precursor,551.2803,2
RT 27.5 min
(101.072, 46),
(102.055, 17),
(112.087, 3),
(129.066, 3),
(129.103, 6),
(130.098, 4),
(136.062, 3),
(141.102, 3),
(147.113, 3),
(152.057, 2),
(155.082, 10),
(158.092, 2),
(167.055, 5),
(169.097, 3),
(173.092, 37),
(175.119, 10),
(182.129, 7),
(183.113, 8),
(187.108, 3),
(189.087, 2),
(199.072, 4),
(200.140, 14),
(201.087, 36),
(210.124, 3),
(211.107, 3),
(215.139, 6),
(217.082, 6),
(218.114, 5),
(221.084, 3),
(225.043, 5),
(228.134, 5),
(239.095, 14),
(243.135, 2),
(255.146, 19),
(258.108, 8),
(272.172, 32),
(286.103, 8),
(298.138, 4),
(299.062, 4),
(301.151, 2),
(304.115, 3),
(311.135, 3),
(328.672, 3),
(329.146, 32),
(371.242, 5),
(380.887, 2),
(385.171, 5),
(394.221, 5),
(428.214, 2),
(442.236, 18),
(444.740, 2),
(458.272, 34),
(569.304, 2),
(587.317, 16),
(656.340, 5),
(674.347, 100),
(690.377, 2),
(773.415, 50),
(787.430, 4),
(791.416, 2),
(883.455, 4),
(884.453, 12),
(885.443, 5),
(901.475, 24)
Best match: AEQVSESVPR
Confidence in the match: very strong
Molecular formula: C45H76N14O18
Bond coverage: 8 of 9
Stretches of unproven order: A1-E2
Identified fragments: Imm-Q at 101.072; Imm-E at 102.055; Imm-R-NH3 at 112.087; y1-NH3 at 158.092; internal VS-H2O at 169.097; a2 at 173.092; y1 at 175.119; internal VS at 187.108; internal SE-CO at 189.087; internal SE-H2O at 199.072; internal QV-CO at 200.140; b2 at 201.087; internal SE at 217.082; internal QV at 228.134; y2-NH3 at 255.146; internal EQ at 258.108; y2 at 272.172; internal SES-H2O at 286.103; a3 at 301.151; internal SES at 304.115; b3-H2O at 311.135; y6-H2O^2 at 328.672; b3 at 329.146; y3 at 371.242; b4 at 428.214; y8-H2O^2 at 442.236; y4 at 458.272; y5-H2O at 569.304; y5 at 587.317; y6-H2O at 656.340; y6 at 674.347; y7 at 773.415; y8-NH3 at 884.453; y8 at 901.475

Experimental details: Species sampled: Drosophila melanogaster. Protease for the digest: trypsin. Data were collected with HCD fragmentation on Q Exactive.